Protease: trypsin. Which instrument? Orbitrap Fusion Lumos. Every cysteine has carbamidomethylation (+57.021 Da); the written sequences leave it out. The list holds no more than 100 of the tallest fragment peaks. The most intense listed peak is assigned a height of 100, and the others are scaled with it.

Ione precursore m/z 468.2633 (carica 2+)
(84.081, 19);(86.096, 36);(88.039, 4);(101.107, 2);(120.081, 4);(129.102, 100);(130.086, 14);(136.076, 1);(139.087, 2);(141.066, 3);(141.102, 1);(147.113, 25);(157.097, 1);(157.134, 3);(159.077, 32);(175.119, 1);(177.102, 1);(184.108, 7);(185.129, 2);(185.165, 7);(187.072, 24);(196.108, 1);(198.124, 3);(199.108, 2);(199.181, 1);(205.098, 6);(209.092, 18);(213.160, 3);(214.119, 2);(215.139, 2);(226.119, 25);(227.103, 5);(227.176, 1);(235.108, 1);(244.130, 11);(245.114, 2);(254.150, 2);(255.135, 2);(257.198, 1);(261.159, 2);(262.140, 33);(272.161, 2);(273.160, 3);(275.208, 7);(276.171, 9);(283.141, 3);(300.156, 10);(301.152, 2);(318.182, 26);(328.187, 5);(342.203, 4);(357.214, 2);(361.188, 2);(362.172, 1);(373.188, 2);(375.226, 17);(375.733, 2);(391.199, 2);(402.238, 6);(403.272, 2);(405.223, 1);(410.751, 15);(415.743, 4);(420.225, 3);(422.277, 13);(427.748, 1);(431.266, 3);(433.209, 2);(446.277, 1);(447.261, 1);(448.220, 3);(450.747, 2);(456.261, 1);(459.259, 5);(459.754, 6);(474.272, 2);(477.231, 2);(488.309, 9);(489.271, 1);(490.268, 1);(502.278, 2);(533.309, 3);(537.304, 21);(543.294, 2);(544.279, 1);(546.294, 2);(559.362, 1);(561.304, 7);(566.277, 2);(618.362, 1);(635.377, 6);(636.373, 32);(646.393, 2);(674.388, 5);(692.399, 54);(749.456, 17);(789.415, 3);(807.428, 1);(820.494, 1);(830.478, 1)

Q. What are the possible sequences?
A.
1. DKGFLIDK (confidence 99%)

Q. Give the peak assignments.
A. {"y1-H2O": 129.102, "y6": 692.399, "immonium L/I": 86.096, "y2": 262.140, "GFL internal": 318.182, "y1": 147.113, "b2-H2O": 226.119, "immonium K-NH3": 84.081, "y3": 375.226, "y7^2+": 410.751, "y1-NH3": 130.086, "b2": 244.130, "y4": 488.309, "b5": 561.304, "y5": 635.377, "parent-NH3^2+": 459.754, "GF internal": 205.098, "y7-NH3^2+": 402.238, "b2-NH3": 227.103, "parent-H2O^2+": 459.259, "b6": 674.388, "a1": 88.039, "immonium F": 120.081, "LID internal": 342.203, "GFLI internal": 431.266, "a5": 533.309, "b4": 448.220, "a4": 420.225, "b7": 789.415, "b3-H2O": 283.141, "b3": 301.152, "y2-NH3": 245.114, "FL internal": 261.159, "immonium K": 101.107, "a6": 646.393, "b5-H2O": 543.294, "y3-H2O": 357.214, "LI-CO internal": 199.181, "KGFL internal": 446.277, "GF-CO internal": 177.102, "y7": 820.494, "FLID internal": 489.271, "b5-NH3": 544.279, "LI internal": 227.176}
Apparently also in the isolation window: DALVDFKK [z=2] - b2 187.072, y2 275.208, b3 300.156, y3 422.277, y4 537.304, y5 636.373, y6 749.456